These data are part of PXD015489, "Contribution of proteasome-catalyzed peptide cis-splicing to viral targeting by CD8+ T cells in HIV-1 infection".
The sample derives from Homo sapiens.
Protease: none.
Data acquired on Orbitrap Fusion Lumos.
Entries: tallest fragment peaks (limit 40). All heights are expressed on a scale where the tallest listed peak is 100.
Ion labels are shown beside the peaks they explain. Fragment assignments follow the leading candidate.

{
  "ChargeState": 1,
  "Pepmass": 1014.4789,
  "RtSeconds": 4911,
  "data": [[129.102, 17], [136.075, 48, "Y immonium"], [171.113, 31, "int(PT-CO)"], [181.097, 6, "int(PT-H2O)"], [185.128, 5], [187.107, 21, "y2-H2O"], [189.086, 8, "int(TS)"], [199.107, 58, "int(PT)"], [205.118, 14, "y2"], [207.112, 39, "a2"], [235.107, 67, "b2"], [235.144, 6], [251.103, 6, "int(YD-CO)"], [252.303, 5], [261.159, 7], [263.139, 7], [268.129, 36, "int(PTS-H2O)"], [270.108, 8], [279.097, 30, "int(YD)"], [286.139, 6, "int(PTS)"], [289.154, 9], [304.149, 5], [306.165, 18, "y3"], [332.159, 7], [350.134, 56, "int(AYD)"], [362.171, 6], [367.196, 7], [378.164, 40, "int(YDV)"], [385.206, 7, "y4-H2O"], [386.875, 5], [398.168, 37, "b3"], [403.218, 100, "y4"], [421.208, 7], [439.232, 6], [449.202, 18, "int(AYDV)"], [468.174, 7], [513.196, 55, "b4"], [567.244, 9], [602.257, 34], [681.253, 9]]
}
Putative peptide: YAYDVPTSV [99%]
Mods: none | Precursor mass error: +1.0 ppm | Explained intensity: 81% | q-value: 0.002 | Protein match: Adhesion G protein-coupled receptor A3 (ADGRA3, Q8IWK6) | Stretches of unproven order: Y1-A2, S8-V9